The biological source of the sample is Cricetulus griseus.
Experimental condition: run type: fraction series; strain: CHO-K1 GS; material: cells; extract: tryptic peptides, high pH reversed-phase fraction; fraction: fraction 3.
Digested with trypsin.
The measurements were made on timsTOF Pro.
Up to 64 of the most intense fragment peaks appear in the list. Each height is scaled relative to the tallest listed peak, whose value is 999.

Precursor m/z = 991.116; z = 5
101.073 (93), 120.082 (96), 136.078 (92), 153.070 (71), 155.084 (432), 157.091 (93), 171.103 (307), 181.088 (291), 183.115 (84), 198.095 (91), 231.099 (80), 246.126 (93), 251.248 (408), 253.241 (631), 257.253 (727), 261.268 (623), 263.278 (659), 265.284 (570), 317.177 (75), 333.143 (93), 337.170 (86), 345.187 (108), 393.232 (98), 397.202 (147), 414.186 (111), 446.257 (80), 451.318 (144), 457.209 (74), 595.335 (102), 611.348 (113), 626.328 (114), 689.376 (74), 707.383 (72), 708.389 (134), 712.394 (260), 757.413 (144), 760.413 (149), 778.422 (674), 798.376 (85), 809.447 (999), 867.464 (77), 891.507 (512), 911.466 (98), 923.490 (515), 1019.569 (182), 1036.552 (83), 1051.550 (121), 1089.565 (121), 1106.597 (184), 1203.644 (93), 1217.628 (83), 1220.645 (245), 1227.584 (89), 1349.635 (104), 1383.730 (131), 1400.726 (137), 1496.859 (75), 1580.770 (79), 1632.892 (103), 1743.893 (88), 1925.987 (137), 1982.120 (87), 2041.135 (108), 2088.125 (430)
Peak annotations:
ion	m/z
y1 +K(tmtpro)	451.32
y2 +C(cam)	611.35
y3 +T	712.39
y4 +P	809.45
y5 +N	923.49
y6 +Q	1051.55
y16	2088.13
b4	707.38
b5 +A	778.42
b6 +I	891.51
b7 +Q	1019.57
b8 +S	1106.60
b9 +N	1220.65
y8-H2O	1203.64
b4-H2O	689.38
b5-H2O	760.41
b8-NH3	1089.57
b11-H2O	1400.73
b14-H2O	1743.89
internal-PGVC(cam)LV	626.33
Possible sequences: {"(tmtpro)-DISSAIQSNPTLTELSLC(cam)TNELGDPGVC(cam)LVLQGLQNPTC(cam)K(tmtpro)": 0.90}
Chemical formula: C198[13C]14H354N52[15N]4O72S3 | Calculated monoisotopic mass: 4950.5274 Da | Share of listed intensity explained: 39% | Bond coverage: 13 of 39 | Taxon: Cricetulus griseus | Neutral mass: 4950.544 Da | Order not fixed by the main ion series: D1-S4, P10-D24, P25-L34